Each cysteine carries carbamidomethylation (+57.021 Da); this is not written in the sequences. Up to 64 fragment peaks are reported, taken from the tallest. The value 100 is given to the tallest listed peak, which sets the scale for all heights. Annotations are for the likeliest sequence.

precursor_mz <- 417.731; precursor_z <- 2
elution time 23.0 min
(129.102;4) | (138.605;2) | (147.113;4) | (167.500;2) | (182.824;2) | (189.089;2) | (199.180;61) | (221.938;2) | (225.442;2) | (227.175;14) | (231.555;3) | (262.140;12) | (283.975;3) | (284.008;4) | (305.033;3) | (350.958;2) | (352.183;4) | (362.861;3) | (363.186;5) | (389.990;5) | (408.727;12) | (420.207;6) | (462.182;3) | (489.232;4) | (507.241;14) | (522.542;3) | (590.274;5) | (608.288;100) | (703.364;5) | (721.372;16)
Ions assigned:
129.102 → y1-H2O
147.113 → y1
189.089 → internal TS
199.180 → a2
227.175 → b2
262.140 → y2
352.183 → y7-H2O²⁺
363.186 → y3
408.727 → p-H2O²⁺
420.207 → y4
489.232 → y5-H2O
507.241 → y5
590.274 → y6-H2O
608.288 → y6
703.364 → y7-H2O
721.372 → y7
Proposed sequence: LLTSGTDK
Certainty: near certain
Formula: C35H63N9O14; Calculated monoisotopic mass: 833.4494 Da; Explained intensity: 87%; Bonds covered: 7 of 7; Protein match: WD repeat and FYVE domain-containing protein 2 (WDFY2, Q96P53); Protein positions: 381-388; Species: Homo sapiens; Measured neutral mass: 833.447 Da; Order taken from the database: none

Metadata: The biological source of the sample is Homo sapiens. Peptides were fragmented with HCD.